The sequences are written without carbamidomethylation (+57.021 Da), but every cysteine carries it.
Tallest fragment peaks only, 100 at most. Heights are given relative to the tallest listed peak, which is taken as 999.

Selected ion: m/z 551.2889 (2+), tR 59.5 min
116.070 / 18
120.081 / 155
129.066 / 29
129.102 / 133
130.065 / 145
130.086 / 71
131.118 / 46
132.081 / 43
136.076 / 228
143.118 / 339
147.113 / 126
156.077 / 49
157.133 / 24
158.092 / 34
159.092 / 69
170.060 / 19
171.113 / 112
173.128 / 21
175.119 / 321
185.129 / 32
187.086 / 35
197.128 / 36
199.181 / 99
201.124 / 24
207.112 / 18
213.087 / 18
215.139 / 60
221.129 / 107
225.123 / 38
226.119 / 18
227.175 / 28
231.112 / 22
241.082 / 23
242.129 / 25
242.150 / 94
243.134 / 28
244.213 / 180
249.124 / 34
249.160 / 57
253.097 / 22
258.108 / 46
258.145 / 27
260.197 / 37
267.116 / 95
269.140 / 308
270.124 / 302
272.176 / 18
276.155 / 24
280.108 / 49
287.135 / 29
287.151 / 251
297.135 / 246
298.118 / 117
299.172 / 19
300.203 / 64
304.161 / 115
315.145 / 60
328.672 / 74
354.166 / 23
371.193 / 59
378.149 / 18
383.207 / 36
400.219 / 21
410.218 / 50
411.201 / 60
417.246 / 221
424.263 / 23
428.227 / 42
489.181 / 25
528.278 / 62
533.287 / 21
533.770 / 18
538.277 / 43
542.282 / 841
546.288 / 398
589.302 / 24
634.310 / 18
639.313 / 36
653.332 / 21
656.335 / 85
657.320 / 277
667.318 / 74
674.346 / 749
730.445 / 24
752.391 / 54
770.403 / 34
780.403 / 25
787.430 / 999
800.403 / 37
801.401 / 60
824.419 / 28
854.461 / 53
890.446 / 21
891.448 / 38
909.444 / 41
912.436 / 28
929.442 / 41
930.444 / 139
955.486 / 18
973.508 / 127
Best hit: QWLQEIER (99%)
Precursor mass error: +1.6 ppm | Matched intensity: 59% | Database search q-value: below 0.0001 | Order taken from the database: none
Interpreted peaks:
| m/z | ion |
|---|---|
| 175.119 | y1 +R |
| 304.161 | y2 +E |
| 417.246 | y3 +I |
| 546.288 | y4 +E |
| 674.346 | y5 +Q |
| 787.430 | y6 +L |
| 973.508 | y7 +W |
| 315.145 | b2 +QW |
| 428.227 | b3 +L |
| 158.092 | y1-NH3 |
| 287.135 | y2-NH3 |
| 400.219 | y3-NH3 |
| 528.278 | y4-H2O |
| 656.335 | y5-H2O |
| 657.320 | y5-NH3 |
| 328.672 | y5-H2O++ |
| 770.403 | y6-NH3 |
| 297.135 | b2-H2O |
| 298.118 | b2-NH3 |
| 410.218 | b3-H2O |
| 411.201 | b3-NH3 |
| 538.277 | b4-H2O |
| 667.318 | b5-H2O |
| 780.403 | b6-H2O |
| 909.444 | b7-H2O |
| 287.151 | a2 |
| 542.282 | prec-H2O++ |
| 215.139 | int(EI-CO) |
| 225.123 | int(EI-H2O) |
| 242.150 | int(LQ) |
| 243.134 | int(EI) |
| 258.108 | int(QE) |
| 371.193 | int(LQE) |
| 159.092 | imm(W) |

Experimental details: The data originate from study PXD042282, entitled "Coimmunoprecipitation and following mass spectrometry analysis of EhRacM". The sample was taken from Entamoeba histolytica HM-1:IMSS. Experimental condition: strain: HM-1:IMSS; material: trophozoites; genotype: HA-EhRacM overexpression; treatment: DSP crosslinking; medium: BIS medium; extract: anti-HA co-immunoprecipitation eluate. The digest was prepared with trypsin. Instrument = Orbitrap Fusion Lumos.